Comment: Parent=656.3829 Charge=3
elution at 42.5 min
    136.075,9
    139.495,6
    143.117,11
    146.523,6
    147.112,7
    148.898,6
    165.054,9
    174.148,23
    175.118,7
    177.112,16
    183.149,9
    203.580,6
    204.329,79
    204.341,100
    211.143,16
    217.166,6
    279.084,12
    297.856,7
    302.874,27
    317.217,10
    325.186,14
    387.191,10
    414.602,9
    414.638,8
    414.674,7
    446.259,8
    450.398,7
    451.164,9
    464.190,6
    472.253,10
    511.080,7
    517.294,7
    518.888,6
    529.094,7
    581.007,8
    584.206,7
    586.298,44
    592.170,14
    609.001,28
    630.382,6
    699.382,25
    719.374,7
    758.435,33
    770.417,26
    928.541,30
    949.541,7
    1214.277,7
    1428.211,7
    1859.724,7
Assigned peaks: 147.112 y1 | 317.217 y3 | 446.259 y4 | 517.294 y5 | 630.382 y6 | 758.435 y8 | 928.541 y10 | 211.143 b2 | 325.186 b3 | 472.253 b4 | 586.298 b6 | 699.382 b7 | 770.417 b8 | 183.149 a2
Likeliest peptide: [+26.0157]-LANFGGLAVGLGIGALAEVAK (prob. 0.90)
Precursor error: +0.9 ppm; Backbone bonds with an ion: 13 of 20; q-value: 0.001; Source protein: Atypical kinase COQ8A, mitochondrial (Coq8a, Q60936); Protein positions: 211-231; Organism: Mus musculus; Neutral mass: 1966.127 Da

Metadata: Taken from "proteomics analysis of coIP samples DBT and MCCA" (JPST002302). Source species: Mus musculus. Recorded for this sample: genotype: wild type; treatment: anti-MCCA antibody pull-down. Digestion protease: trypsin. Instrument used: Q Exactive. Fragmentation used: HCD.